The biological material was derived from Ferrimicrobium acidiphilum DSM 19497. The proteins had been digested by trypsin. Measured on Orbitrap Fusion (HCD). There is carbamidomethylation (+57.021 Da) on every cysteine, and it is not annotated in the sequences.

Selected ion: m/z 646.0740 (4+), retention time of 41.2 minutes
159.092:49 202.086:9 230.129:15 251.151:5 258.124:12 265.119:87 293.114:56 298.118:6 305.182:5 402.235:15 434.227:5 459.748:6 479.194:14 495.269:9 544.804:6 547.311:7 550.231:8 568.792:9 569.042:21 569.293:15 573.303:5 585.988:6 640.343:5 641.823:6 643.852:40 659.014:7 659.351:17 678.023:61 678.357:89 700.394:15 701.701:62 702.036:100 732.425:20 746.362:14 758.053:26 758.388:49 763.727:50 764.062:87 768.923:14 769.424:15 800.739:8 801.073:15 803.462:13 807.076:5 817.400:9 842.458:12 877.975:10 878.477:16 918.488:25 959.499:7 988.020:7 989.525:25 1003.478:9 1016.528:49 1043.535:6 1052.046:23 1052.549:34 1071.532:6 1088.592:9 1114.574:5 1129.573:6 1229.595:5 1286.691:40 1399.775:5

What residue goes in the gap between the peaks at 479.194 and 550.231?
The gap comes to 71.037. The residue that fits is alanine (A), residue mass 71.037.

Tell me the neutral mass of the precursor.
Neutral mass = 4 × (m/z − 1.00728) = 2580.267 Da.

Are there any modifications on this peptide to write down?
Negative.

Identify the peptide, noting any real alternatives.
YEWAGGYAFHLPTVADAGKIEASK
Assignment confidence: confident, 99%

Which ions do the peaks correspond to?
305.182 (y3) | 434.227 (y4) | 547.311 (y5) | 732.425 (y7) | 803.462 (y8) | 402.235 (y8^2) | 918.488 (y9) | 459.748 (y9^2) | 989.525 (y10) | 495.269 (y10^2) | 1088.592 (y11) | 544.804 (y11^2) | 1286.691 (y13) | 643.852 (y13^2) | 1399.775 (y14) | 700.394 (y14^2) | 768.923 (y15^2) | 842.458 (y16^2) | 877.975 (y17^2) | 959.499 (y18^2) | 988.020 (y19^2) | 659.014 (y19^3) | 1016.528 (y20^2) | 678.023 (y20^3) | 1052.046 (y21^2) | 701.701 (y21^3) | 763.727 (y22^3) | 293.114 (b2) | 479.194 (b3) | 550.231 (b4) | 1043.535 (y21-17^2) | 265.119 (a2) | 641.823 (prec-17^4) | 230.129 (internal WA-28) | 251.151 (internal HL) | 258.124 (internal WA) | 159.092 (imm(W)) | 659.351 (y19^3 iso1) | 678.357 (y20^3 iso1) | 702.036 (y21^3 iso1) | 764.062 (y22^3 iso1) | 769.424 (y15^2 iso1) | 878.477 (y17^2 iso1) | 1052.549 (y21^2 iso1)

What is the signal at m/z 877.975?
At m/z 877.975: y17^2, corresponding to the last 17 residues (AFHLPTVADAGKIEASK), charge 2+.